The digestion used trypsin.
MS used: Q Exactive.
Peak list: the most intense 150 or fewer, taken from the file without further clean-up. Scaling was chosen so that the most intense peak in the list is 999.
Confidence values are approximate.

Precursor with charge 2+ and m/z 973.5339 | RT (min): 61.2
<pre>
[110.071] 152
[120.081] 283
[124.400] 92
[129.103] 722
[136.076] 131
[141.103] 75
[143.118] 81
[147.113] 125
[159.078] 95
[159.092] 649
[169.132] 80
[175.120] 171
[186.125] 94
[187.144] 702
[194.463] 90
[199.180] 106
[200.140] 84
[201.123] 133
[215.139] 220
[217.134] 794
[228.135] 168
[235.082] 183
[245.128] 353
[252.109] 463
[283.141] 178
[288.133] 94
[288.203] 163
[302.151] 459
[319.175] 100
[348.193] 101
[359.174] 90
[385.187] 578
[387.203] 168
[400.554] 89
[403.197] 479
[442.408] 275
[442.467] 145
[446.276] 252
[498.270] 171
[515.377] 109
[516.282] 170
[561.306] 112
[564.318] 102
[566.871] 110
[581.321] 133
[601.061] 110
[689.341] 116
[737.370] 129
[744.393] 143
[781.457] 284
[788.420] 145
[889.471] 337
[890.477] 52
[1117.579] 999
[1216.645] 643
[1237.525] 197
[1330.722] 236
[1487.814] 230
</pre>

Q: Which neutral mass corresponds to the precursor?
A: The expression (m/z − 1.00728) × 2 evaluates to 1945.053 Da.

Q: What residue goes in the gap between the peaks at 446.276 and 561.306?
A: Delta = 115.030; match: aspartate (D) (residue mass 115.027).

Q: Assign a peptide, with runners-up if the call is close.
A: TLPFGTLVEVTNLDNGKK
Certainty: 0.99

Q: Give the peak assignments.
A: 147.11 y1+ +K, 446.28 y4+ +NGK, 561.31 y5+ +D, 788.42 y7+ +NL, 889.47 y8+ +T, 1117.58 y10+ +EV, 1216.65 y11+ +V, 1487.81 y14+ +GTL, 744.39 y14++, 215.14 b2+ +TL, 516.28 b5+ +PFG, 129.10 y1-H2O+, 498.27 b5-H2O+, 187.14 a2+, 302.15 internal PFG, 403.20 internal PFGT, 120.08 imm. F, 890.48 y8+ iso1